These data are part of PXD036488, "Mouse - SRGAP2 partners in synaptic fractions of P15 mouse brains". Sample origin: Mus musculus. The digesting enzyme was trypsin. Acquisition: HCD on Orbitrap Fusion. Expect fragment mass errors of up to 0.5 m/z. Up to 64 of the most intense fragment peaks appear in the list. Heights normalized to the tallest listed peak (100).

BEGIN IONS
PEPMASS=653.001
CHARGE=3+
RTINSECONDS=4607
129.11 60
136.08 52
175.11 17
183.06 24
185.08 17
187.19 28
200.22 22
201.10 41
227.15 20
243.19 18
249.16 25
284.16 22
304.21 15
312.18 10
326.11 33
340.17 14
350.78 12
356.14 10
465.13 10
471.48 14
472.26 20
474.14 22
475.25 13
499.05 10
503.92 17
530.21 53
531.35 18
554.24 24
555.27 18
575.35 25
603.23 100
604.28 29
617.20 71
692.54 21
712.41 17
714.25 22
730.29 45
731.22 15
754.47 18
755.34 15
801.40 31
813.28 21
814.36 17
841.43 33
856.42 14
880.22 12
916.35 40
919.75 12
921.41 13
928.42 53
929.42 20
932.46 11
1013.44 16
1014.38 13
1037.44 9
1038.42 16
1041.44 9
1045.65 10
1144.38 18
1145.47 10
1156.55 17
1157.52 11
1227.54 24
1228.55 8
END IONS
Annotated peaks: y1 175.11, y2 304.21, y4 530.21, y5 617.20, y6 730.29, y7 801.40, y8 916.35, y10 1144.38, b3++ 201.10, b4 472.26, b5 603.23, b6++ 350.78, b7 813.28, b8 928.42, b8++ 465.13, b9 1041.44, b10 1156.55, b11 1227.54, b13++ 714.25, a1 129.11, y4 iso1 531.35, b5 iso1 604.28, y6 iso1 731.22, b8 iso1 929.42, y10 iso1 1145.47, b10 iso1 1157.52, b11 iso1 1228.55
Likeliest peptide: RMLAMPLDLDALSPEER
Chance of being right: 99%
Mods: none | Elemental formula: C83H141N23O27S2 | Bonds covered: 13 of 16 | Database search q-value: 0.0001 | Protein: Large ribosomal subunit protein mL55 (Mrpl55, Q9CZ83) | Order not fixed by the main ion series: R1-L3, P14-E15